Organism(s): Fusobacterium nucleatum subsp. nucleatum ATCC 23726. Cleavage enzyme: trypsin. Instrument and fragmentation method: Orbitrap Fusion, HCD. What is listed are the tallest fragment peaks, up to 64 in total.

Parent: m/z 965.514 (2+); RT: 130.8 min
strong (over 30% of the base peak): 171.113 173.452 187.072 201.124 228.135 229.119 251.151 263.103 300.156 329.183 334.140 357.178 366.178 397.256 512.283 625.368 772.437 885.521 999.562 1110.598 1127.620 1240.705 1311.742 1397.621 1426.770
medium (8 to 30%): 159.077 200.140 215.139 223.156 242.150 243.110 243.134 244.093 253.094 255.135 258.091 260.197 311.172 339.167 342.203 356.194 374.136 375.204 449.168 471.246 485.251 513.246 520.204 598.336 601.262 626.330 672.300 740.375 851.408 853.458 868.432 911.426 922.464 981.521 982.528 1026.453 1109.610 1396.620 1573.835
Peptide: GLGEFDAIQNIFLDHLK
Match confidence: 0.90
Other candidates: none
Formula: C89H136N22O26
Protein: Cobalt chelatase (CbiK) (cbiK, D5REW9)
Position in protein: 245-261
Organism: Fusobacterium nucleatum
Peaks accounted for:
260.20  y2
397.26  y3
512.28  y4
625.37  y5
772.44  y6
885.52  y7
999.56  y8
1127.62  y9
1240.71  y10
1311.74  y11
1426.77  y12
1573.84  y13
171.11  b2
228.14  b3
357.18  b4
1109.61  y9-H2O
1110.60  y9-NH3
339.17  b4-H2O
601.26  b6-H2O
672.30  b7-H2O
200.14  a3
329.18  a4
159.08  internal-GE-CO
187.07  internal-GE
223.16  internal-HL-CO
242.15  internal-IQ
243.11  internal-QN
251.15  internal-HL
253.09  internal-DH
263.10  internal-FD
300.16  internal-LGE
334.14  internal-GEF
356.19  internal-IQN
366.18  internal-LDH
375.20  internal-NIF
449.17  internal-GEFD
513.25  internal-FLDH
Probably co-isolated: DIIEIIDDDIVLQPC(cam)IDSSTIC(cam)STR [z=3] - b2 229.12, b3 342.20, b4 471.25, y8 911.43, y9 1026.45, y12 1396.62